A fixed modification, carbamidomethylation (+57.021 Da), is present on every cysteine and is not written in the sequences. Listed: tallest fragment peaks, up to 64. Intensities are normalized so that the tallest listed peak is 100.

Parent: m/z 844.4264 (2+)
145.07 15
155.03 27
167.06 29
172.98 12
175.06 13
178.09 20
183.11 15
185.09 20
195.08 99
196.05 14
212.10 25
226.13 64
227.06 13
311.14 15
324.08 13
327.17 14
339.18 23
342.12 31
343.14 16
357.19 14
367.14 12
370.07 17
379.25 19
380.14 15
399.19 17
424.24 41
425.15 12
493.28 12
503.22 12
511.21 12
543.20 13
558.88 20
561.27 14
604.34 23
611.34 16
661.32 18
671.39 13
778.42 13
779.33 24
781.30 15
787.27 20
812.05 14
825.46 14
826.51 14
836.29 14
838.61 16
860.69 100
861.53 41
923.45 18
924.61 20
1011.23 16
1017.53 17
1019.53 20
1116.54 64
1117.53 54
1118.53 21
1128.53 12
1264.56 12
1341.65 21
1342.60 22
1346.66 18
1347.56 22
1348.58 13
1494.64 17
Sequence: GHFGPINSVAFHPDGK[Label:13C(6)15N(2)]
Match probability: 99%
Alternatives: none found
Elemental formula: C71[13C]6H110N20[15N]2O21 | Theoretical neutral mass: 1686.8358 Da | Source protein: Eukaryotic translation initiation factor 3 subunit I (EIF3I, Q13347) | Position in protein: 283-298 | Taxon: Homo sapiens | Order not fixed by the main ion series: G1-H2, P5-V9, A10-F11
Ion assignments:
145.07 15 unknown
155.03 27 y1
167.06 29 a2
172.98 12 unknown
175.06 13 unknown
178.09 20 unknown
183.11 15 unknown
185.09 20 unknown
195.08 99 b2
196.05 14 unknown
212.10 25 y2
226.13 64 unknown
227.06 13 unknown
311.14 15 unknown
324.08 13 b3-H2O
327.17 14 y3
339.18 23 unknown
342.12 31 b3
343.14 16 unknown
357.19 14 unknown
367.14 12 unknown
370.07 17 unknown
379.25 19 unknown
380.14 15 unknown
399.19 17 b4
424.24 41 y4
425.15 12 y4 isotope
493.28 12 unknown
503.22 12 unknown
511.21 12 unknown
543.20 13 y5-H2O
558.88 20 unknown
561.27 14 y5
604.34 23 unknown
611.34 16 unknown
661.32 18 unknown
671.39 13 unknown
778.42 13 unknown
779.33 24 y7
781.30 15 unknown
787.27 20 unknown
812.05 14 unknown
825.46 14 unknown
826.51 14 unknown
836.29 14 unknown
838.61 16 unknown
860.69 100 unknown
861.53 41 unknown
923.45 18 unknown
924.61 20 unknown
1011.23 16 unknown
1017.53 17 unknown
1019.53 20 unknown
1116.54 64 unknown
1117.53 54 unknown
1118.53 21 unknown
1128.53 12 unknown
1264.56 12 b12
1341.65 21 unknown
1342.60 22 unknown
1346.66 18 y13
1347.56 22 unknown
1348.58 13 unknown
1494.64 17 unknown

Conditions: The specimen is from Homo sapiens. Note that the instrument was Orbitrap Fusion. Fragment masses are of low resolution, good to about 0.5 m/z.